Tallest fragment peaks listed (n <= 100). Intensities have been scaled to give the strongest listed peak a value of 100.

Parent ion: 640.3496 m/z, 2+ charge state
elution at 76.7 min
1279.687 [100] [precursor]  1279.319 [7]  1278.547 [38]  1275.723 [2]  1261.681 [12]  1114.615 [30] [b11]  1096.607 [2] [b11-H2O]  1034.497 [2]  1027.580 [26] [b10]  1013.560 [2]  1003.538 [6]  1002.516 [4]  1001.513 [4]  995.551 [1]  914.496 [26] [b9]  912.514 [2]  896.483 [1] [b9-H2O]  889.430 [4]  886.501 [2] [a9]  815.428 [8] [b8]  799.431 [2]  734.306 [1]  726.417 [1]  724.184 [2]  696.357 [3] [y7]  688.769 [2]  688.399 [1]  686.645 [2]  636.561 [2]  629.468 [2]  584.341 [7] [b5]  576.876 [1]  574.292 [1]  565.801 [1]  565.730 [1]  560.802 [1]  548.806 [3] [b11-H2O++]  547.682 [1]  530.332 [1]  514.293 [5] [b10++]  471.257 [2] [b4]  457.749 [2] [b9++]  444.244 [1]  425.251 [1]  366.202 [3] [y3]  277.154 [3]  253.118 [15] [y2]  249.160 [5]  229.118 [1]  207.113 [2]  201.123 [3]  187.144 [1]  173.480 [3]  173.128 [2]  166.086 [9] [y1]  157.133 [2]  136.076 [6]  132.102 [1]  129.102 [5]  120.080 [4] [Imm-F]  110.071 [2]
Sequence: KVQDLSSGVLSF
Conf.: 99%
Other contenders: nothing close
Formula: C57H94N14O19; Calculated monoisotopic mass: 1278.6820 Da; Error: +2.1 ppm; Bonds covered: 6 of 11; Protein: Integrator complex assembly factor BRAT1 (BRAT1, Q6PJG6); Taxon: Homo sapiens; Neutral mass: 1278.685 Da; Residues whose order the peaks leave open: K1-D4, S6-G8

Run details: The biological material was derived from Homo sapiens. Conditions of this sample: run type: fraction series; strain: SK-N-MC expressing HLA-A*02:01; material: cells; health: Ewing sarcoma; treatment: untreated; extract: HLA class I peptides (bb7.2 immunoprecipitation); fraction: 6. Digestion protocol: none (no protease). Measurements were performed with Orbitrap Fusion as the instrument.